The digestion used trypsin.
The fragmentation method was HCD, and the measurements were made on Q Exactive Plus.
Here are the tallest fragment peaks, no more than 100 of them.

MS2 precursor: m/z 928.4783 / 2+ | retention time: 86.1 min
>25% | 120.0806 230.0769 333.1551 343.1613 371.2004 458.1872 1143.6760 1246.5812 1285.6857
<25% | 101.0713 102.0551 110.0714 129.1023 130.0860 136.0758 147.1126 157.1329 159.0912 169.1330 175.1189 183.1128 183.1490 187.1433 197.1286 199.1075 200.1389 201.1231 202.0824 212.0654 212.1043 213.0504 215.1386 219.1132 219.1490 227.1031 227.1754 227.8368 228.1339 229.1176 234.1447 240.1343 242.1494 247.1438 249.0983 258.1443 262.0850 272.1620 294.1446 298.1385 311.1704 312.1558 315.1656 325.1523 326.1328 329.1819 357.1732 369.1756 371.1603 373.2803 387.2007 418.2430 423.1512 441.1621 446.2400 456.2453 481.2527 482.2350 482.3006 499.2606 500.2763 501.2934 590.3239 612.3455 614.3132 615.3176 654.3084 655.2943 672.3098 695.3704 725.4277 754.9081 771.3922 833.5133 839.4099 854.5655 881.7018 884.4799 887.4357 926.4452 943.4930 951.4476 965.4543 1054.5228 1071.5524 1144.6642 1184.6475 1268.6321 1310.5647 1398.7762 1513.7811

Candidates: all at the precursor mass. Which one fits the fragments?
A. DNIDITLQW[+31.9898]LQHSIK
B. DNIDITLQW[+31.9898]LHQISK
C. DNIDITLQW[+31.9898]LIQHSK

C, peptide DNIDITLQW[+31.9898]LIQHSK. Counting the matched b and y ions gives 13 for A, 14 for B and 16 for C.

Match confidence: 90%
Identified fragments:
- 147.11: y(1)
- 234.14: y(2)
- 371.20: y(3)
- 499.26: y(4)
- 612.35: y(5)
- 725.43: y(6)
- 943.49: y(7)
- 1071.55: y(8)
- 1184.65: y(9)
- 1285.69: y(10)
- 1398.78: y(11)
- 1513.78: y(12)
- 230.08: b(2)
- 343.16: b(3)
- 458.19: b(4)
- 672.31: b(6)
- 129.10: y(1)-H2O
- 130.09: y(1)-NH3
- 481.25: y(4)-H2O
- 482.24: y(4)-NH3
- 1054.52: y(8)-NH3
- 212.07: b(2)-H2O
- 213.05: b(2)-NH3
- 325.15: b(3)-H2O
- 326.13: b(3)-NH3
- 441.16: b(4)-NH3
- 654.31: b(6)-H2O
- 655.29: b(6)-NH3
- 202.08: a(2)
- 315.17: a(3)
- 187.14: internal-IT-CO
- 197.13: internal-IT-H2O
- 200.14: internal-NI-CO
- 201.12: internal-ID-CO
- 215.14: internal-IT
- 227.18: internal-LI
- 228.13: internal-NI
- 229.12: internal-ID
- 242.15: internal-LQ
- 456.25: internal-NIDI
- 101.07: imm Q
- 110.07: imm H
- 159.09: imm W